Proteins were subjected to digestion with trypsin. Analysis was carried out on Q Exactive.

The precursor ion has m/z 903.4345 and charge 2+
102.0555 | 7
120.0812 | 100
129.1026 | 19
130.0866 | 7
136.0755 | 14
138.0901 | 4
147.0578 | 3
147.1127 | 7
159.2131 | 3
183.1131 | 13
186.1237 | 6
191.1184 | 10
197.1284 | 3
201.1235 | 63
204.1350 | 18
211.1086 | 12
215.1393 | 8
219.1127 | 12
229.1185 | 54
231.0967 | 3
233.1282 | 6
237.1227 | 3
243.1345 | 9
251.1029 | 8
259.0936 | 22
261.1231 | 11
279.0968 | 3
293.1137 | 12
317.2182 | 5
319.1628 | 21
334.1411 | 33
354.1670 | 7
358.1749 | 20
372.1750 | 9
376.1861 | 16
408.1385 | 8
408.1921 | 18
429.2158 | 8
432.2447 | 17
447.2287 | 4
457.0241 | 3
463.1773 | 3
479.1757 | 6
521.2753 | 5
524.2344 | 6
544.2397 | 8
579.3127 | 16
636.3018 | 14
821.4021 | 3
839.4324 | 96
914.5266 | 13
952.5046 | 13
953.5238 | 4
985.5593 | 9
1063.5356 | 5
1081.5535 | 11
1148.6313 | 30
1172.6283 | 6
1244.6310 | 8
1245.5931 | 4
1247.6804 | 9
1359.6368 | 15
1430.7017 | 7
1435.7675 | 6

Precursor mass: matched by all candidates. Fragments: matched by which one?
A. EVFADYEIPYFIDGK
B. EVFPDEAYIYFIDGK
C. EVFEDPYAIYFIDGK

The answer is EVFADYEIPYFIDGK, option A.

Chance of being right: 99%
Fragment ions: 102.0555 = a1; 120.0812 = imm(F); 129.1026 = y1-H2O; 130.0866 = y1-NH3; 136.0755 = imm(Y); 147.1127 = y1; 186.1237 = y2-H2O; 191.1184 = int(FA-CO); 201.1235 = a2; 204.1350 = y2; 211.1086 = b2-H2O; 215.1393 = int(EI-CO); 219.1127 = int(FA); 229.1185 = b2; 233.1282 = int(PY-CO); 243.1345 = int(EI); 251.1029 = int(DY-CO); 261.1231 = int(PY); 279.0968 = int(DY); 293.1137 = int(YE); 319.1628 = y3; 334.1411 = int(FAD); 358.1749 = b3-H2O; 376.1861 = b3; 408.1385 = int(DYE); 408.1921 = int(PYF); 429.2158 = b4-H2O; 432.2447 = y4; 447.2287 = b4; 479.1757 = int(ADYE); 521.2753 = int(IPYF); 544.2397 = b5-H2O; 579.3127 = y5; 636.3018 = int(PYFID); 839.4324 = y7; 952.5046 = y8; 1063.5356 = y9-H2O; 1081.5535 = y9; 1244.6310 = y10; 1359.6368 = y11; 1430.7017 = y12